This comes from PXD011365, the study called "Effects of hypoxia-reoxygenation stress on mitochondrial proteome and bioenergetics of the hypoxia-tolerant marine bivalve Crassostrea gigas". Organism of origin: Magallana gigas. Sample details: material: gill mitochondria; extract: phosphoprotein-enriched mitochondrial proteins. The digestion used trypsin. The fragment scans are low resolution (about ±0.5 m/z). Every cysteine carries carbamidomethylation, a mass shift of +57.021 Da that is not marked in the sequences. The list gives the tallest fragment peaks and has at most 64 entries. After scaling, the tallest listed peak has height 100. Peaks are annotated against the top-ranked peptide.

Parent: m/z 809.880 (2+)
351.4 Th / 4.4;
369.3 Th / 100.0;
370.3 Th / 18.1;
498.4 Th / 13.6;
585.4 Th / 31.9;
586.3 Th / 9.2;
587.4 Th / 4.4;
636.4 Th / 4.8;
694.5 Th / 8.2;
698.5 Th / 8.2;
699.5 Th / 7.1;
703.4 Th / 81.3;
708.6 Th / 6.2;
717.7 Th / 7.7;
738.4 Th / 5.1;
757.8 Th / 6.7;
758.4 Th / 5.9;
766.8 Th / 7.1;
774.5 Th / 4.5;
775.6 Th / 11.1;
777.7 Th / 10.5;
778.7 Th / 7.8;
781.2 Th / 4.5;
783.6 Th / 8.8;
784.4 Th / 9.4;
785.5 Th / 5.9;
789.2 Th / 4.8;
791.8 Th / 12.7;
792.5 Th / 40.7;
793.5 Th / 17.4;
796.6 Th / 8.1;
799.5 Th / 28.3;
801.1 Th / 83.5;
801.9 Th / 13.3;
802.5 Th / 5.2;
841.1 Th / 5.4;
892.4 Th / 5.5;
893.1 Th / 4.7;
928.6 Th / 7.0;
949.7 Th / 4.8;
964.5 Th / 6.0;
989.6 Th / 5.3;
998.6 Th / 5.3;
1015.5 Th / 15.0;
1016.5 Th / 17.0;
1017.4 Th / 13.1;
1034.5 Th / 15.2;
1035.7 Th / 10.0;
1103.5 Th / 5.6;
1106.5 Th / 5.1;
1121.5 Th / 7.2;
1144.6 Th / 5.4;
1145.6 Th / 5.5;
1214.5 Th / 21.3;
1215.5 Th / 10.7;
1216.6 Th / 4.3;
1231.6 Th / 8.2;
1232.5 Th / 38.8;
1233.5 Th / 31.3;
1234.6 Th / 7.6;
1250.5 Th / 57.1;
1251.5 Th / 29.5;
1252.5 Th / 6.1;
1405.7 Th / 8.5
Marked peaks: y3 +PPR at 369.3; y4 +E at 498.4; y5 +S at 585.4; y6 +L at 698.5; y7 +T at 799.5; y8 +E at 928.6; y9 +S at 1015.5; y10 +E at 1144.6; y11 +S at 1231.6; y14^2 +NTT at 774.5; b10 at 1034.5; b11 +S at 1121.5; b12 +E at 1250.5; y3-H2O at 351.4; y9-NH3 at 998.6; y11-NH3 at 1214.5; b8-H2O at 802.5; b10-H2O at 1016.5; b11-H2O at 1103.5; b12-H2O at 1232.5; precursor-H2O^2 at 801.1; b10 M+1 at 1035.7; y11-NH3 M+1 at 1215.5; b12-H2O M+1 at 1233.5; b12 M+1 at 1251.5
First choice: ANTTSESETLSEPPR
Probability correct: 99%
PTMs: none
Molecular formula: C65H107N19O29
Matched intensity: 58%
Measured neutral mass: 1617.745 Da